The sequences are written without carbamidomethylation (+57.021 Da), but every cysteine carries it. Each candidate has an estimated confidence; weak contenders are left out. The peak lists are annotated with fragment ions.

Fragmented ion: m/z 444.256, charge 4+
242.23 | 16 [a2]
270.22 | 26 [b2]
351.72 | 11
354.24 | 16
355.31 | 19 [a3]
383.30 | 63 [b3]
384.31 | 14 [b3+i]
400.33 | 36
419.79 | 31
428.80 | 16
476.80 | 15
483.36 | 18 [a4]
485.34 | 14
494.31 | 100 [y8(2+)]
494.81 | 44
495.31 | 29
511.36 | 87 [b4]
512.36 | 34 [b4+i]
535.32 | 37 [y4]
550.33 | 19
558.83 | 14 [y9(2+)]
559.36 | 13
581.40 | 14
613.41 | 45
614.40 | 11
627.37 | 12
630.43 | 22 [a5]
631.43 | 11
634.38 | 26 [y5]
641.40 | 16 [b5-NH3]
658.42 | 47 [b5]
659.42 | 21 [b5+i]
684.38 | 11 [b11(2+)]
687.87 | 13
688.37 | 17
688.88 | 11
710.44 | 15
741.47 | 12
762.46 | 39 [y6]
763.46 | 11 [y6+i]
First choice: RLIQFEPQKVKEKM
ID confidence: firm, 99%
PTMs: none | Share of listed intensity explained: 61% | Backbone bonds with an ion: 9 of 13 | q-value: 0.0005 | Protein: Recoverin (RCVRN, P35243) | Taxon: Homo sapiens | Neutral mass: 1772.995 Da | Residues whose order the peaks leave open: R1-L2, P7-Q8, E12-M14

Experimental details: In terms of species, the sample is from Homo sapiens. Experimental condition: material: neural retina; clinical group: healthy (no visual impairment). Digestion: chymotrypsin. The mass spectrometer was timsTOF Pro 2. The fragment scans are low resolution (about ±0.5 m/z).